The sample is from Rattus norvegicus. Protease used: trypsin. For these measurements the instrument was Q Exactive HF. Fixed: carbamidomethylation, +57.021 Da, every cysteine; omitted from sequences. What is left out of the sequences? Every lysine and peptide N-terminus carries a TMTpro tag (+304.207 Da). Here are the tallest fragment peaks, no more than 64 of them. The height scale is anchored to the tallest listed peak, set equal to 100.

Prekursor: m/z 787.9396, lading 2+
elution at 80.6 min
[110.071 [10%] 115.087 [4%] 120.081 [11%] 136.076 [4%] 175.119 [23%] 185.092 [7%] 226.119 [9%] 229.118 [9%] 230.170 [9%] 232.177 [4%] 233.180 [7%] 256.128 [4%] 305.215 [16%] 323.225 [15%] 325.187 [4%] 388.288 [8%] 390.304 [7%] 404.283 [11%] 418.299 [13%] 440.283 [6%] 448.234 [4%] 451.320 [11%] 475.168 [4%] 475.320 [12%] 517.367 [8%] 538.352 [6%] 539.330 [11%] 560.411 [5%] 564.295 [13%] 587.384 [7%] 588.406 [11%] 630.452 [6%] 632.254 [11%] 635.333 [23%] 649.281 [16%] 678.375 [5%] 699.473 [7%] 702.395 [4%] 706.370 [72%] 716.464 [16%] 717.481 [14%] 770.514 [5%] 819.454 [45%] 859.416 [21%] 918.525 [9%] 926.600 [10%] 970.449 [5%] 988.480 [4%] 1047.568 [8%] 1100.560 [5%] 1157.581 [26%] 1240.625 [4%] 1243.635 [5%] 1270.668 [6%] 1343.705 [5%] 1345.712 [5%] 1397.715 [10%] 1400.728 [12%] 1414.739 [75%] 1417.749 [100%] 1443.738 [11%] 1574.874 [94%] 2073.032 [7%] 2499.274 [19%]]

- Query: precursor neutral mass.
  1573.865 Da, calculated as (m/z − 1.00728) × 2.

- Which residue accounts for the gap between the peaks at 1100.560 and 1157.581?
  A difference of 57.021 is observed; it matches glycine (G), residue mass 57.021.

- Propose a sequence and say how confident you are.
  LGIQPIPMMDR
Conf.: 99%

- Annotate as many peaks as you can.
  1574.874 precursor+, 1157.581 y10+, 175.119 y1+, 859.416 y7+, 305.215 intact tag, 716.464 b4+, 649.281 y5+, 418.299 b1+, 475.320 b2+, 632.254 y5-NH3+, 588.406 b3+, 926.600 b6+, 390.304 a1+, 560.411 a3+, 970.449 y8-NH3+, 1100.560 y9+

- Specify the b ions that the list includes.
  b1, b2, b3, b4 and b6.

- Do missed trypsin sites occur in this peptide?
  No missed cleavages.

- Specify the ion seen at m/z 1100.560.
  That's y9+ at m/z 1100.560, in other words the last 9 residues (IQPIPMMDR), charge 1+.